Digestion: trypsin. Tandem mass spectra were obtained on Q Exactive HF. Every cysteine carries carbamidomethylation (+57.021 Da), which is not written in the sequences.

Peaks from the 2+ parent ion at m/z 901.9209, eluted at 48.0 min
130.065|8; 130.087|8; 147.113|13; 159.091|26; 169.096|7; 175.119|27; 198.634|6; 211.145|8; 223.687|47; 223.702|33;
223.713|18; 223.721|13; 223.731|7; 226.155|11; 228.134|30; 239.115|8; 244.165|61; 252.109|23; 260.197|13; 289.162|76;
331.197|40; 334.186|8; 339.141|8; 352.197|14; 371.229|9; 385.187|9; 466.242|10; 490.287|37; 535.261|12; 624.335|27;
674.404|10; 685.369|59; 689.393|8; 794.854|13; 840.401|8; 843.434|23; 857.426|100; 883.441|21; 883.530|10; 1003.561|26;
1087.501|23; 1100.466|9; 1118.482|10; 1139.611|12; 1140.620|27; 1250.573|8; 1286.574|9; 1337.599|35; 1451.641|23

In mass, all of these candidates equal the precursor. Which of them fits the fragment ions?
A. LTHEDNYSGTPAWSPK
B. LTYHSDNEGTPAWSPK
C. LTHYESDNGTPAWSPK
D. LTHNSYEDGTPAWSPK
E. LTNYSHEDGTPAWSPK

The answer is D, LTHNSYEDGTPAWSPK. Matching the b and y ions to the spectrum gives 10 for A, 8 for B, 10 for C, 14 for D and 9 for E.

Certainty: 99%
Ions assigned:
  147.113 y1+
  244.165 y2+
  331.197 y3+
  685.369 y6+
  843.434 y8+
  1087.501 y10+
  1250.573 y11+
  1337.599 y12+
  1451.641 y13+
  794.854 y14++
  352.197 b3+
  466.242 b4+
  1118.482 b10+
  1286.574 b12+
  130.087 y1-NH3+
  226.155 y2-H2O+
  334.186 b3-H2O+
  535.261 b5-H2O+
  1100.466 b10-H2O+
  339.141 internal HNS
  159.091 Imm-W